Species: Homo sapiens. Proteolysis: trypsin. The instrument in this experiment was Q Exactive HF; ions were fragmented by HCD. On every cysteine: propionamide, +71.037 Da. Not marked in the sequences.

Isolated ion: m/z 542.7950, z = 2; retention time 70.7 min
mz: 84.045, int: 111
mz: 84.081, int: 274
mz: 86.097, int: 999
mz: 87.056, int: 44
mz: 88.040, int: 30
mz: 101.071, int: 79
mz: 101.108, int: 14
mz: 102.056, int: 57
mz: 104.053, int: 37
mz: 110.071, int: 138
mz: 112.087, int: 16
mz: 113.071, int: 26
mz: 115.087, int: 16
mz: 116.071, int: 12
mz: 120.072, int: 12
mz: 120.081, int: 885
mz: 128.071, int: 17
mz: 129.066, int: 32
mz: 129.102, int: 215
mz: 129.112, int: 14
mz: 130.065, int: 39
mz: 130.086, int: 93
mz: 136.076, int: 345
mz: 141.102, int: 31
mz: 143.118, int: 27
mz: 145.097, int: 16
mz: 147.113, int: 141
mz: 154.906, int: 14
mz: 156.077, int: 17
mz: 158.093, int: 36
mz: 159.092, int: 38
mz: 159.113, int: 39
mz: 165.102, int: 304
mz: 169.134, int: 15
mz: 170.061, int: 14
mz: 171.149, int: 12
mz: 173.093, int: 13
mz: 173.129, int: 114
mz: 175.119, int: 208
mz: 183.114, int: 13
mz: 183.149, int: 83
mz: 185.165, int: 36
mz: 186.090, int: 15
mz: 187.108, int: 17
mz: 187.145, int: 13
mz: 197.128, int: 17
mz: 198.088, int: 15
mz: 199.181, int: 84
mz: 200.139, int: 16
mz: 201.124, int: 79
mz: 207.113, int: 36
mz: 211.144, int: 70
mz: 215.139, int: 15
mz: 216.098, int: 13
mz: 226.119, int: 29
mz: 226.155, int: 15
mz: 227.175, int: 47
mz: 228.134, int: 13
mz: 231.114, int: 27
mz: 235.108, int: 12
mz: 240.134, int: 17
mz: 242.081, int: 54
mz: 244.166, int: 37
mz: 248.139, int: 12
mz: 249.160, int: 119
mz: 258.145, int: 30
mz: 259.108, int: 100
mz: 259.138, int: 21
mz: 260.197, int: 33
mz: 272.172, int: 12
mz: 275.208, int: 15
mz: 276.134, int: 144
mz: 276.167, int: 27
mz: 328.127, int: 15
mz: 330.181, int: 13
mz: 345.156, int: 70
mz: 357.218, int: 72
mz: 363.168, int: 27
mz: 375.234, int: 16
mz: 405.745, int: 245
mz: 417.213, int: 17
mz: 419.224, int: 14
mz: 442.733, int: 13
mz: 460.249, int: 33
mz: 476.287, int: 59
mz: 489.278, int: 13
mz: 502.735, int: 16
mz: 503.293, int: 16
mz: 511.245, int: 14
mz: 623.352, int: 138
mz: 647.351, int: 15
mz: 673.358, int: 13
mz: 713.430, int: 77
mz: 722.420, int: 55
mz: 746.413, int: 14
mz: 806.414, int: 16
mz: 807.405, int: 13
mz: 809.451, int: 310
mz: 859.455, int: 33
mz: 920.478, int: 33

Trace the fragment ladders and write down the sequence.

The neutral mass calculated from the precursor m/z 542.7950 and charge 2+ is 1083.575 Da.

y ladder as read from the C-terminus, with water plus a proton (19.018) as the base:
y1 175.119: +156.101 = R
y2 276.167: +101.048 = T
y3 375.234: +99.067 = V
y4 476.287: +101.053 = T
y5 623.352: +147.065 = F
y6 722.420: +99.068 = V
y7 809.451: +87.031 = S
Delta mass, final y ion to intact peptide (MH+): 275.13 = a gap that may be F + Q, or K + M(+15.99) (this step gives no order)

Series: b; read from: N-terminus; start: a proton (1.007):
b2 276.134: +275.127 = a gap that may be F + Q, or K + M(+15.99) (this step gives no order)
b3 363.168: +87.034 = S

Together the steps give <275.127>SVFTVTR, with each open stretch written as its mass.

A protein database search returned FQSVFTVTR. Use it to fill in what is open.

275.127 = FQ (calculated 275.127)
Whole peptide: calculated 1083.571 Da, measured 1083.575.

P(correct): 99%
Identified fragments:
- immonium Q-NH3, 84.045
- immonium Q, 101.071
- immonium R-NH3, 112.087
- immonium F, 120.081
- immonium R, 129.112
- y1-NH3, 158.093
- y1, 175.119
- a2, 248.139
- b2-NH3, 259.108
- y2-NH3, 259.138
- b2, 276.134
- y2, 276.167
- b3-H2O, 345.156
- b3, 363.168
- y3, 375.234
- y8-H2O²⁺, 460.249
- y4, 476.287
- y5, 623.352
- y6, 722.420
- y7, 809.451
- y8-NH3, 920.478